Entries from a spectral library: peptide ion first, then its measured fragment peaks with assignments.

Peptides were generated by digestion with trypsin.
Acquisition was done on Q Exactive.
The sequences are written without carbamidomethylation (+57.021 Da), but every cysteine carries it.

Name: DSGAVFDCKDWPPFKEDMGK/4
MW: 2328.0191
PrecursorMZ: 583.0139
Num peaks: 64
101.070 89 internal-GA-CO
102.056 99 immonium E
115.051 163
120.081 664 immonium F
129.066 73 internal-GA
129.103 632 y1-H2O
130.051 433
130.087 106 y1-NH3
133.043 102 immonium C(cam)
133.061 58
136.076 107
139.051 97
143.118 176 internal-AV-CO
145.061 70 internal-SG
147.113 170 y1
157.061 110
157.134 64
159.092 313 immonium W
171.113 103 internal-AV
173.129 50
175.072 669 a2
175.119 172
183.113 50
185.056 280 b2-H2O
186.124 75 y2-H2O
203.067 141 b2
204.134 180 y2
207.099 47
216.098 72 internal-SGA
217.134 59
219.149 83
228.135 90 internal-GAV
233.124 62
242.078 216 b3-H2O
245.076 66 internal-ED
259.123 209
260.087 62 b3
289.134 108 internal-CK
313.114 51 b4-H2O
331.125 68 b4
335.175 226 y3
401.288 55
404.161 138 internal-DCK
423.134 68 internal-FDC
450.201 56 y4
470.275 102 internal-PPFK
489.250 54
514.372 66
519.186 72 internal-DCKD
579.246 126 y5
617.294 70 internal-PFKED
643.415 57
666.257 135
707.340 108 y6
708.333 47
714.345 95 internal-PPFKED
758.443 269
814.465 109
852.336 54
854.406 99 y7
951.458 564 y8
1048.518 999 y9
1050.511 73
1334.688 151
Reliability: very high

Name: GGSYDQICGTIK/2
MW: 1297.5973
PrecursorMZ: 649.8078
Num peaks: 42
101.071 54 immonium Q
110.072 78
112.142 57
115.050 48 b2
119.049 27
129.102 224 y1-H2O
130.086 70 y1-NH3
133.043 34 immonium C(cam)
133.061 37
136.076 999 immonium Y
147.113 192 y1
156.076 32
174.088 26 a3
180.387 31
187.144 26
202.082 59 b3
205.097 60
209.140 31
210.450 28
214.156 32
223.108 342 internal-SY-CO
233.092 32 internal-SY-H2O
237.127 58
244.094 75 internal-DQ
251.102 59 internal-SY
260.196 63 y2
274.123 32 internal-IC
279.098 37 internal-YD
301.096 51 internal-CGT-H2O
319.107 100 internal-CGT
319.140 100
361.243 54 y3
404.199 36
407.154 34 internal-YDQ
418.263 169 y4
448.548 50
463.782 34
578.299 422 y5
691.380 178 y6
802.411 160 y7-NH3
819.431 58 y7
934.456 351 y8
Reliability: very high

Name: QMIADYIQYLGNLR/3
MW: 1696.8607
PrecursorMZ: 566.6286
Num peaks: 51
101.070 207 a1
108.450 24
112.103 44
112.923 26
117.434 26
119.049 56
120.081 195
129.102 29
132.112 31
136.076 999 immonium Y
156.113 30
158.092 28 y1-NH3
167.082 111
172.072 32 internal-GN
175.119 173 y1
184.362 23
188.599 27
200.140 28
214.100 35
233.166 35
240.134 27
242.097 67 b2-H2O
242.150 35 internal-IQ
246.123 28
247.108 37
249.160 106 internal-YI-CO
257.159 32
260.106 76 b2
271.177 44 y2-NH3
277.157 51 internal-YI
285.156 65 internal-LGN
292.130 69 internal-QY
300.155 66 internal-IAD
307.148 29
328.166 35
350.139 46
351.324 34
356.165 100 b3-NH3
373.193 53 b3
403.584 34
431.196 44 internal-MIAD
459.269 726 y4
541.242 237 b5-H2O
542.235 182 b5-NH3
572.353 545 y5
572.437 39
704.309 63 b6-H2O
722.317 124 b6
735.414 618 y6
846.444 144 y7-NH3
863.474 472 y7
Reliability: very high

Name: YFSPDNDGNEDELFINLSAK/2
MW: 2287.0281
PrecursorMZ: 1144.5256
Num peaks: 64
120.081 936 immonium F
129.103 266 y1-H2O
130.086 184 y1-NH3
136.076 816 immonium Y
147.113 408 y1
157.098 125 internal-SP-CO
159.076 37 internal-SA
185.092 240 internal-SP
200.140 192 y2-H2O
201.123 53 y2-NH3
213.087 343 internal-PD
218.150 291 y2
228.135 276 internal-IN
230.077 62 internal-DN
230.115 48
233.165 99 internal-LF-CO
235.107 83 internal-FS
261.160 56 internal-LF
282.108 143 internal-SPD-H2O
283.145 881 a2
297.157 83 internal-NLS-H2O
299.136 37
300.119 186 internal-SPD
305.183 827 y3
311.140 378 b2
315.168 38 internal-NLS
327.130 204 internal-PDN
341.217 39 internal-INL
368.194 70
375.203 119 internal-FIN
398.170 55 b3
414.162 39 internal-SPDN
418.266 362 y4
425.128 42
428.250 42 internal-INLS
442.158 383 internal-PDND
443.900 67
488.283 70 internal-LFIN
499.184 52
505.232 39 internal-DELF
512.172 36
515.282 112 y5-NH3
529.191 130
532.311 999 y5
568.201 42
596.197 79
645.395 450 y6
675.219 38
725.233 41
792.457 447 y7
812.271 37
857.288 77
905.554 92 y8
906.544 63
952.299 37
986.324 35
1034.577 65 y9
1035.591 65
1046.361 35
1149.605 127 y10
1278.643 132 y11
1392.697 62 y12
1449.717 88 y13
2071.842 38
Reliability: very high